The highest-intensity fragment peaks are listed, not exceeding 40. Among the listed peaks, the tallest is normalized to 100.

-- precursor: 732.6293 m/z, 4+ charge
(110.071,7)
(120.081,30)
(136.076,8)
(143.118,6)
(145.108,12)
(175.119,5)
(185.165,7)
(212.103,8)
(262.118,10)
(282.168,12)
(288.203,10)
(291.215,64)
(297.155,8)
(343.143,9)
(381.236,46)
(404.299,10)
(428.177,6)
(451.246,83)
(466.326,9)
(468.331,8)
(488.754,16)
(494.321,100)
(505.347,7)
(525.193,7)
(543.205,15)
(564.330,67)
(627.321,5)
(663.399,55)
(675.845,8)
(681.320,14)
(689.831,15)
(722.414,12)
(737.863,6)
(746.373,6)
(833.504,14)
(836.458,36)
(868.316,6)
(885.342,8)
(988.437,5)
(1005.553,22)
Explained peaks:
- y1+ +K(+144.10), 291.215
- y2+ +C(+57.02), 451.246
- y3+ +L, 564.330
- y4+ +V, 663.399
- y6+ +GI, 833.504
- y8+ +GD, 1005.553
- b1+ +(+144.10)-H, 282.168
- b2+ +V, 381.236
- b3+ +I, 494.321
- b5+ +PM, 722.414
- b6+ +N, 836.458
- b11++, 689.831
- b12++ +L, 746.373
- b11-NH3++, 681.320
- b12-NH3++, 737.863
- a3+, 466.326
- internal NP, 212.103
- internal FN, 262.118
- internal PMN, 343.143
- internal PNTD, 428.177
- internal PNTDD, 543.205
- immonium H, 110.071
- immonium F, 120.081
- intact tag, 145.108
Top candidate: (+144.10)-HVIPMNPNTDDLFNAVGDGIVLC(+57.02)K(+144.10) (prob. 99%)
Molecular formula: C123[13C]6H207N33[15N]2O38S2
Calculated mass: 2926.4925 Da
Explained intensity: 84%
Cleavages seen: 13 of 23
From protein: Plastin-2 (Lcp1, Q61233)
Species: Mus musculus

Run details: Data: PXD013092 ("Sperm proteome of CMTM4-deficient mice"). Sample organism: Mus musculus. Protease: trypsin. MS instrument: Q Exactive.